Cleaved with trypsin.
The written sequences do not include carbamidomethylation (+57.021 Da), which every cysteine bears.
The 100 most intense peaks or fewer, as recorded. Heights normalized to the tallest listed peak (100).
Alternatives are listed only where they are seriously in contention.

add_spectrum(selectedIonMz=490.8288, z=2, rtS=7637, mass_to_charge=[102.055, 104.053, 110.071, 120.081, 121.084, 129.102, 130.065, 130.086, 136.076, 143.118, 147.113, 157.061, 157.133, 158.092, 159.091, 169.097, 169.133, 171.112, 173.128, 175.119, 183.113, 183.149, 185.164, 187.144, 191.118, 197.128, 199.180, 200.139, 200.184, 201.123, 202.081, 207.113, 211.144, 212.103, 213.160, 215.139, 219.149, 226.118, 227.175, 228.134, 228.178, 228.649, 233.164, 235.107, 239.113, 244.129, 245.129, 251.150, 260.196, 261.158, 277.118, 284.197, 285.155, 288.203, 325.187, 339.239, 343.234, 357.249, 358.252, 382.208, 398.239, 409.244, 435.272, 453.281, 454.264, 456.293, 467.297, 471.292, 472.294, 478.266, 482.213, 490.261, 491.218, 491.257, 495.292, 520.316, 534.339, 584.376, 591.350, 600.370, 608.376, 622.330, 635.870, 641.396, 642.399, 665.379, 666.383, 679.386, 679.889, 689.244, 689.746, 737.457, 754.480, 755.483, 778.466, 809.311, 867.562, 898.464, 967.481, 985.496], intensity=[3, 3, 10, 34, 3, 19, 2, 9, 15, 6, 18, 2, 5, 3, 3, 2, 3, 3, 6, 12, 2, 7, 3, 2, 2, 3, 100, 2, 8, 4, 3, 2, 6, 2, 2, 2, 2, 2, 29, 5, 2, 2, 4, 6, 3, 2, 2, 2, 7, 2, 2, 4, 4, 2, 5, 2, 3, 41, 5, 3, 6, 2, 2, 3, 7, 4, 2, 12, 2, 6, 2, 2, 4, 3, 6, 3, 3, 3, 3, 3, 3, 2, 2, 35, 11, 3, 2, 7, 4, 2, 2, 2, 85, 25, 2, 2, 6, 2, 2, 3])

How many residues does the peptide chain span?
Its length is 9 residues.

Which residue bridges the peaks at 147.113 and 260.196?
The match is leucine or isoleucine (L/I): gap 113.083, residue mass 113.084.

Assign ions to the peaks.
147.11: y1 +K, 260.20: y2 +I, 357.25: y3 +P, 471.29: y4 +N, 584.38: y5 +I, 641.40: y6 +G, 754.48: y7 +L, 867.56: y8 +I, 227.18: b2 +LI, 129.10: y1-H2O, 130.09: y1-NH3, 339.24: y3-H2O, 453.28: y4-H2O, 454.26: y4-NH3, 737.46: y7-NH3, 199.18: a2, 143.12: internal LG-CO, 171.11: internal LG, 183.15: internal PI-CO, 200.14: internal IN-CO, 211.14: internal PI, 212.10: internal NP, 228.13: internal IN, 284.20: internal ILG, 285.16: internal GIN, 325.19: internal INP, 382.21: internal GINP, 398.24: internal LGIN, 200.18: a2 M+1, 228.18: b2 M+1, 358.25: y3 M+1, 472.29: y4 M+1, 642.40: y6 M+1, 755.48: y7 M+1

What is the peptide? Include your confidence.
* LILGINPIK (confidence 99%)

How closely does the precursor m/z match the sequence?
The error is 0.0 ppm relative to the theoretical m/z of 490.8288.